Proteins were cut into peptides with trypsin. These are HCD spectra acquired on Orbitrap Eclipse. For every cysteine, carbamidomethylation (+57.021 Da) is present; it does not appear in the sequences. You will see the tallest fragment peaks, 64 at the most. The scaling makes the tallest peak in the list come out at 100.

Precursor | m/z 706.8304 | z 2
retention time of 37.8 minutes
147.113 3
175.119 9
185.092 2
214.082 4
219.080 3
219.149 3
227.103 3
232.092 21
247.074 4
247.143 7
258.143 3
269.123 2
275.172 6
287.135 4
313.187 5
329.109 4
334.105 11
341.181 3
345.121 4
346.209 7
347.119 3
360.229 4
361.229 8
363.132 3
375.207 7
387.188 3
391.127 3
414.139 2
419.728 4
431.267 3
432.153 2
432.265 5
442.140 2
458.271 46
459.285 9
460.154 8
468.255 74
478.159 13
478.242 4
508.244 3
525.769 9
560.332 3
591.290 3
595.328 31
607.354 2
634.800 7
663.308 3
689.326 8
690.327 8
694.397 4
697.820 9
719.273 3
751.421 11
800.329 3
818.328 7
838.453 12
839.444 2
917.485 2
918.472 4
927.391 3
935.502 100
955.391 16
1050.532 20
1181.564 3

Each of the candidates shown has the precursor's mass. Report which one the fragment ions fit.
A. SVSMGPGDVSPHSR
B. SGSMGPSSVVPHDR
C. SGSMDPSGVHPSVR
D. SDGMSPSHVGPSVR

Candidate C: SGSMDPSGVHPSVR. A count of matched b and y ions gives 2 for A, 9 for B, 21 for C and 11 for D.

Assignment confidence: 99%
Peak identities:
y1	175.12
int. PS	185.09
b3-H2O	214.08
int. SM	219.08
b3	232.09
int. MD	247.07
int. SMD	334.11
int. PSGV	341.18
b4-H2O	345.12
b4	363.13
int. GSMD	391.13
y8^2+	419.73
y4	458.27
b5-H2O	460.15
y9^2+	468.26
b5	478.16
int. PSGVH	478.24
y10^2+	525.77
y11^2+	591.29
y5	595.33
y12^2+	634.80
y13^2+	663.31
y6	694.40
prec-H2O^2+	697.82
b8	719.27
y7	751.42
b9-H2O	800.33
b9	818.33
y8	838.45
y9-H2O	917.49
y9-NH3	918.47
a10	927.39
y9	935.50
b10	955.39
y10	1050.53
y11	1181.56